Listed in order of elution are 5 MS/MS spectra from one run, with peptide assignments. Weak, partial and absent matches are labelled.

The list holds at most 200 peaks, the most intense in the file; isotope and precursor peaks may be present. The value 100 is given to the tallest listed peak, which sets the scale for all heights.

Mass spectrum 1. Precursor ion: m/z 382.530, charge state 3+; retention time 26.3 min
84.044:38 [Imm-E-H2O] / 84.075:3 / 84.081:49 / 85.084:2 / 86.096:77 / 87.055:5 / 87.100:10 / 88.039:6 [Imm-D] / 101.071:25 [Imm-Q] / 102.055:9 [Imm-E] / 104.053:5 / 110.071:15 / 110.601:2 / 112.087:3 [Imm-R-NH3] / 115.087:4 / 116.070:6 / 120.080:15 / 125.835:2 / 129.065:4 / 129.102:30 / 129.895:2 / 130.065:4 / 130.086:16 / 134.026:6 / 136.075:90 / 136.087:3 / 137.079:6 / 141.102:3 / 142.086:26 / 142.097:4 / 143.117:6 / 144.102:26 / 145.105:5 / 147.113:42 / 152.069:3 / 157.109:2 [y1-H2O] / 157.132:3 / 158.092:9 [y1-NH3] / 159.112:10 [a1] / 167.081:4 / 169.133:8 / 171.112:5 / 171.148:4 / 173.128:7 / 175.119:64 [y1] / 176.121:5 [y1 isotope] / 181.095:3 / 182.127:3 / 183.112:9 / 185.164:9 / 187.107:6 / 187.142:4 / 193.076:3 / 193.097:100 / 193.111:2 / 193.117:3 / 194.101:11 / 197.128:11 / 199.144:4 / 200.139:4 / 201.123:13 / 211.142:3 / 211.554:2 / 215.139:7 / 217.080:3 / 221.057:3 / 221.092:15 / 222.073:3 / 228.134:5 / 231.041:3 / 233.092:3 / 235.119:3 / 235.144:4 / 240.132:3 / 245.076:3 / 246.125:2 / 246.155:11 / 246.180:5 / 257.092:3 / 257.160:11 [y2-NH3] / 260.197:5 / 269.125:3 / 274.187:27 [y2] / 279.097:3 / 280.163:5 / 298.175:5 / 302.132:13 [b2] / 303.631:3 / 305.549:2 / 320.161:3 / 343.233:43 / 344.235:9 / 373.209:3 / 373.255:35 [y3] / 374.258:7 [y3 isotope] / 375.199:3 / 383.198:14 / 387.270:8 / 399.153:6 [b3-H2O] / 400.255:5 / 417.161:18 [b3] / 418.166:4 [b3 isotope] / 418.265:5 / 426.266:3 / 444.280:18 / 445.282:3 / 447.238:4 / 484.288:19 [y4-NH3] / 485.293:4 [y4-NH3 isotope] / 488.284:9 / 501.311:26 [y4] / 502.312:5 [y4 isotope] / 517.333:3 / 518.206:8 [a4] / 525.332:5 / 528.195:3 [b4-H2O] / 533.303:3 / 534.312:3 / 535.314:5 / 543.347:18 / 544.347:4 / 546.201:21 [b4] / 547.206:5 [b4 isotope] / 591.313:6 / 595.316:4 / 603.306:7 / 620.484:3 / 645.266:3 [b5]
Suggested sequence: K(cm)DDEVQVVR (70%); else anything else (30%)

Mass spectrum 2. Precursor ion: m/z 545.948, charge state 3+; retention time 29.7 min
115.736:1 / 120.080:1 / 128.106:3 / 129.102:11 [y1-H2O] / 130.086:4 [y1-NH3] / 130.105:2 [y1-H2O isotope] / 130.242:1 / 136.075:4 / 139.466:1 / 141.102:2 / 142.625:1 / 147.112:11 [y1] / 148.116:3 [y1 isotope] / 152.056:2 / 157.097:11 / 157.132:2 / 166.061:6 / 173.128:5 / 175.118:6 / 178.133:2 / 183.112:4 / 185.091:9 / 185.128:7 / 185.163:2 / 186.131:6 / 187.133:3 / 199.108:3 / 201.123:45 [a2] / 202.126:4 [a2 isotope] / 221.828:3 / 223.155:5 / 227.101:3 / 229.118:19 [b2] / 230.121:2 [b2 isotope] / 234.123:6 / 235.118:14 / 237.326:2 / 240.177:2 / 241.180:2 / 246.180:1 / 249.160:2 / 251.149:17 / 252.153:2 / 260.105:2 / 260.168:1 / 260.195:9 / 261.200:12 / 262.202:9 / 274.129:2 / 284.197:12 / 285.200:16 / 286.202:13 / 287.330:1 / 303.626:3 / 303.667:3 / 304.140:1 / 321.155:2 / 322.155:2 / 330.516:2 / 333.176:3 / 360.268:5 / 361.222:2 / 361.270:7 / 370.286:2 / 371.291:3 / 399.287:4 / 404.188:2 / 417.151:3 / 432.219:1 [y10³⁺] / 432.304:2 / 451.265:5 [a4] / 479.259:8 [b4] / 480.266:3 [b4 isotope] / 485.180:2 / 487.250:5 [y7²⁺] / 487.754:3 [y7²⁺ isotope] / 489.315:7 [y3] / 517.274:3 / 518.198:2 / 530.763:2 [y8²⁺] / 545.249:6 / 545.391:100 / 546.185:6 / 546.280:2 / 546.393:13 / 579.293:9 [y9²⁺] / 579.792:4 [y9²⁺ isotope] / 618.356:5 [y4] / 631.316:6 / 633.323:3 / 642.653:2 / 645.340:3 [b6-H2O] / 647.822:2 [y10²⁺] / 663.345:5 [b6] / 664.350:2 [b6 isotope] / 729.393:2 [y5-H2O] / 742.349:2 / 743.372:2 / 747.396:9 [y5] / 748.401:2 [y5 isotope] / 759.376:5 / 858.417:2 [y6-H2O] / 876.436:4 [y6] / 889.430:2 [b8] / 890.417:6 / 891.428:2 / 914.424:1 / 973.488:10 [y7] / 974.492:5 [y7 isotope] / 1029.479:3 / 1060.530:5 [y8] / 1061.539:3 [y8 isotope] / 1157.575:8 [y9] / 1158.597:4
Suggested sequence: DLLHPSPEEEK(cm)RK (65%); else anything else (35%)

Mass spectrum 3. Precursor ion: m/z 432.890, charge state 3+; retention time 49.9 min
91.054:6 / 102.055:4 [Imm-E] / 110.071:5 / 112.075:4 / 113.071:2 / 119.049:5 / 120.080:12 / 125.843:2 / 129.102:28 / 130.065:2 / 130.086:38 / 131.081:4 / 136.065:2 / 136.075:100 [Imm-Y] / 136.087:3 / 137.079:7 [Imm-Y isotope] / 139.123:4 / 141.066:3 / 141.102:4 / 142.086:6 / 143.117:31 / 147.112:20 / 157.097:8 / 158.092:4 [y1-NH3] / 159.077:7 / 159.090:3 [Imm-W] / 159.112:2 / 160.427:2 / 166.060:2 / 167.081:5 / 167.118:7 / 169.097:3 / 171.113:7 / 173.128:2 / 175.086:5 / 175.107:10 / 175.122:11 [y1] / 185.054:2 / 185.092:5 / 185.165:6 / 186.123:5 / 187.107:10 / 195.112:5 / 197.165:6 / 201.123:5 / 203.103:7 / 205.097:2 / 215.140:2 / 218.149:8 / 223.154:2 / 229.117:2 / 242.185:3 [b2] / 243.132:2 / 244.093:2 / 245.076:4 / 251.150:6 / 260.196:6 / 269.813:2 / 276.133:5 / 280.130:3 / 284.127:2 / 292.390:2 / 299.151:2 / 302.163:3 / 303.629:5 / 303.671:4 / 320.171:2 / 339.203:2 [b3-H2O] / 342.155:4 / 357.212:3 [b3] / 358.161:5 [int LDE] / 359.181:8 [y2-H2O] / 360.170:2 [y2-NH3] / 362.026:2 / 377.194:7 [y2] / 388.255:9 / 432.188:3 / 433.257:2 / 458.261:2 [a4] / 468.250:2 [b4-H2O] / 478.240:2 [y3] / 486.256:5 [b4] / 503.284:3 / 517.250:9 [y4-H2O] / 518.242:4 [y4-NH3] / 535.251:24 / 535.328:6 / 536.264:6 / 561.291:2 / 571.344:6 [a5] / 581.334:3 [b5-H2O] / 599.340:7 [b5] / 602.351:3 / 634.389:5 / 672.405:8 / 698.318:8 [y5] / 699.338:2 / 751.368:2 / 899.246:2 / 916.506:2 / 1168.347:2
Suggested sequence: KLDELYGTW(ox)R (75%); else anything else (25%)

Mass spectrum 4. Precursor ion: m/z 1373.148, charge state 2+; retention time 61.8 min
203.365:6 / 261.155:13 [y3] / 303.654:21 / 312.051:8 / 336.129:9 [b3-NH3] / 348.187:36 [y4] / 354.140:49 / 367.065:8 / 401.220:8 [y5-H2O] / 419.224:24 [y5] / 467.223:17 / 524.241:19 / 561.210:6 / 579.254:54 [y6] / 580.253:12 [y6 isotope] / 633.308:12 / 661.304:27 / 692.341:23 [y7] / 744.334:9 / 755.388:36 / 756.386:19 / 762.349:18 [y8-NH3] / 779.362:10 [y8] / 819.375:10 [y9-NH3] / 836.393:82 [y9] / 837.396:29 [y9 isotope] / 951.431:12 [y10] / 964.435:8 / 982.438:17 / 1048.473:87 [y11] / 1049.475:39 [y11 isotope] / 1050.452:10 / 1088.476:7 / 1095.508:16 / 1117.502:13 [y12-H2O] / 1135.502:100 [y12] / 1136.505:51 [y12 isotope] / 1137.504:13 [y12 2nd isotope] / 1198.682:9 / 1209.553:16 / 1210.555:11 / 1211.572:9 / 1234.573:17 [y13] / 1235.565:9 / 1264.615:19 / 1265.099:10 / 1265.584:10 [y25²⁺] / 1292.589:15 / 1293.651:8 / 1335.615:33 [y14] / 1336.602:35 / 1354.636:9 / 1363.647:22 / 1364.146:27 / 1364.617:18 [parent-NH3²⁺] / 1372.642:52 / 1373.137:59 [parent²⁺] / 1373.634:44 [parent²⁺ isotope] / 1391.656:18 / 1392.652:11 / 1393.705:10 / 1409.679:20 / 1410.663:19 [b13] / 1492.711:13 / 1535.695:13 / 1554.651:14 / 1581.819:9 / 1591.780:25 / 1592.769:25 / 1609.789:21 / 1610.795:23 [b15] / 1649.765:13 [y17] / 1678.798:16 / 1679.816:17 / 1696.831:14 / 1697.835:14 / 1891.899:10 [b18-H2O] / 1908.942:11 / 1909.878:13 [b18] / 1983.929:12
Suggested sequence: TNHIGH(ox)TGYVNTVTVSPDGSLC(cam)ASGGK (55%); else TNH(ox)IGHTGYVNTVTVSPDGSLC(cam)ASGGK (10%); else anything else (35%)

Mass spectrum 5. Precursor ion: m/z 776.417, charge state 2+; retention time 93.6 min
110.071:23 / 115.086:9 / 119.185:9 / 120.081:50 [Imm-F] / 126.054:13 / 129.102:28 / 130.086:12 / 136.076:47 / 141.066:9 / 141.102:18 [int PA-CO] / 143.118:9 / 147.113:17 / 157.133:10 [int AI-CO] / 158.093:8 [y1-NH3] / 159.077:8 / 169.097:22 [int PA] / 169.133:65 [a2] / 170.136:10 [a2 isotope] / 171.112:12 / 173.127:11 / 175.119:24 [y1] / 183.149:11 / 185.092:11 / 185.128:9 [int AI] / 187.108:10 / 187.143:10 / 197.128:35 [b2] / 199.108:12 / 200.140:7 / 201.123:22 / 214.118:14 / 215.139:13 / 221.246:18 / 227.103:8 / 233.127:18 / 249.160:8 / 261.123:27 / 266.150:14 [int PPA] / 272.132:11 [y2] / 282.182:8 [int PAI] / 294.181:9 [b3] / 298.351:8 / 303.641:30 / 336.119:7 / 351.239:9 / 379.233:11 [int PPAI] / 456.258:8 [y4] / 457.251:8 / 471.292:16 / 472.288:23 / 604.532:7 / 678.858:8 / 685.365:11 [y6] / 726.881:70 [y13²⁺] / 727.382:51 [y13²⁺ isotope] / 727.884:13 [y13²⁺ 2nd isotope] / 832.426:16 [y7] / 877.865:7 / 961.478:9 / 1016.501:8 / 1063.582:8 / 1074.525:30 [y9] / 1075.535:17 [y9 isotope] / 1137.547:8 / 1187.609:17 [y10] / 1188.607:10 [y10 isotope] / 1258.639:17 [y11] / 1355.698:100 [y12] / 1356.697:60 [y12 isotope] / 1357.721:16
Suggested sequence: VPPAINQFTQALD(-h2o)R (90%)

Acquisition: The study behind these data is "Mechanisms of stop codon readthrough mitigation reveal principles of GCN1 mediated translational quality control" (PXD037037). Species in the dataset: Caenorhabditis elegans and Homo sapiens. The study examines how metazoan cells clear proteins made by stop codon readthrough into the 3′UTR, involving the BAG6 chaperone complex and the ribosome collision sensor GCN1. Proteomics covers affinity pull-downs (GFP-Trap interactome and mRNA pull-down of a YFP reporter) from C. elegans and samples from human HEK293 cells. Proteolysis: trypsin. MS2 spectra: HCD, acquired on Q Exactive HF.